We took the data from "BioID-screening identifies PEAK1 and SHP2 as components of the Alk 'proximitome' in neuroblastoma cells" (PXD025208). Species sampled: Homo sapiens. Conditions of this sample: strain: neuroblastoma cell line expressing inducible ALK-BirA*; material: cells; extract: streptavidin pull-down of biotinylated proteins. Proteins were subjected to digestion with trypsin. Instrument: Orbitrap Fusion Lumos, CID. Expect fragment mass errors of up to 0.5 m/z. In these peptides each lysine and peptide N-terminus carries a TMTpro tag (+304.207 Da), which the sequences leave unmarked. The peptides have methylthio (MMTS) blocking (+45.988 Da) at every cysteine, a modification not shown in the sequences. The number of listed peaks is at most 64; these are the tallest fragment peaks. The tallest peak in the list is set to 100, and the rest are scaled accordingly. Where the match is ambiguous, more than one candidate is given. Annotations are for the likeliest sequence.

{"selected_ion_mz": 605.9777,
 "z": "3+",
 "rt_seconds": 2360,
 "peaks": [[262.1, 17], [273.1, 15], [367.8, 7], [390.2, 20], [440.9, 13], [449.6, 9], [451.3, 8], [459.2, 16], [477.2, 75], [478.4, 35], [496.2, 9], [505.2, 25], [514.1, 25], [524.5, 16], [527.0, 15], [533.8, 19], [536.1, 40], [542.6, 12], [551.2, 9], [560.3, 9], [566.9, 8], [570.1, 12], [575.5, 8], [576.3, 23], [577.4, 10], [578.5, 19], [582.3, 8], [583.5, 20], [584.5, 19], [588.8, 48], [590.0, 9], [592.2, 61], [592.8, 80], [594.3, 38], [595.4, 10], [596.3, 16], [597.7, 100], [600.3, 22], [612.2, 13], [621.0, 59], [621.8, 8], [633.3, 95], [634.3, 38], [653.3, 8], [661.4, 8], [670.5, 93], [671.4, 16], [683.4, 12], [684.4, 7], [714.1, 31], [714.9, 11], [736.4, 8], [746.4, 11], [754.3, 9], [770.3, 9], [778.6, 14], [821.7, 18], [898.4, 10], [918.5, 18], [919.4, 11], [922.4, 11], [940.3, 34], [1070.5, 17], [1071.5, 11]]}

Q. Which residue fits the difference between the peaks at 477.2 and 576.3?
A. Peak-to-peak difference 99.1; matches valine (V), residue mass 99.1.

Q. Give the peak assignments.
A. 262.1 (y(2)), 390.2 (y(3)), 477.2 (y(4)), 576.3 (y(5)), 633.3 (y(6)), 746.4 (y(7)), 918.5 (y(9)), 596.3 (b(2)), 683.4 (b(3)), 770.3 (b(4)), 898.4 (b(5)), 1070.5 (b(7)), 536.1 (b(7)²⁺), 592.2 (b(8)²⁺), 621.0 (b(9)²⁺), 670.5 (b(10)²⁺), 714.1 (b(11)²⁺), 821.7 (b(13)²⁺), 459.2 (y(4)-H2O), 527.0 (b(7)-H2O²⁺), 583.5 (b(8)-H2O²⁺), 661.4 (b(10)-H2O²⁺), 600.3 (parent-H2O³⁺), 577.4 (y(5) iso1), 634.3 (y(6) iso1), 919.4 (y(9) iso1), 1071.5 (b(7) iso1)

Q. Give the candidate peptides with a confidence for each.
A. YQSSQGDIGVSQSR (prob. 0.99)

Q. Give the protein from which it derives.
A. Protein TANC2 (TANC2, Q9HCD6), residues 1644 to 1657.

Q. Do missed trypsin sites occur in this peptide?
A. There are none.